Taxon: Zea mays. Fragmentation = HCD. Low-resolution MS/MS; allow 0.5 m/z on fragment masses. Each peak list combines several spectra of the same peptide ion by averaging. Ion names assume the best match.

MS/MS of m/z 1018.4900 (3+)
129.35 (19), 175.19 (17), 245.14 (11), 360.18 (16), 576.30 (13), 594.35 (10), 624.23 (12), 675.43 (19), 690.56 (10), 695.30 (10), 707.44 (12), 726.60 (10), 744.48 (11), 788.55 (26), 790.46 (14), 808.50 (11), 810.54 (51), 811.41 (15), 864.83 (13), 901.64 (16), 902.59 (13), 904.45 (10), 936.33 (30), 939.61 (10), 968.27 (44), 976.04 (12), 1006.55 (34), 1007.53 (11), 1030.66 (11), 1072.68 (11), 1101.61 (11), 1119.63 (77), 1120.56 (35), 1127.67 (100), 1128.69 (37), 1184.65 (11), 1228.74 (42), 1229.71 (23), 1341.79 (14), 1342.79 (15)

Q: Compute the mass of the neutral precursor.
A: 3052.448 Da, the result of (m/z minus 1.00728) times 3.

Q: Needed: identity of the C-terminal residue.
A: Arginine, R.

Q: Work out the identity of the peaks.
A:
mz,ion
175.19,y1
675.43,y6
788.55,y7
901.64,y8
1030.66,y9
1127.67,y10
1228.74,y11
1341.79,y12
968.27,y17 2+
624.23,b6
695.30,b7
810.54,b8
1006.55,b10
1119.63,b11
1101.61,b11-H2O
904.45,b17-H2O 2+
811.41,b8 iso1
1007.53,b10 iso1
1120.56,b11 iso1
1128.69,y10 iso1
1229.71,y11 iso1

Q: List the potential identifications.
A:
1. GQDHSVADPVLPM(ox)DSM(ox)ITPEILSANVER (confidence 99%)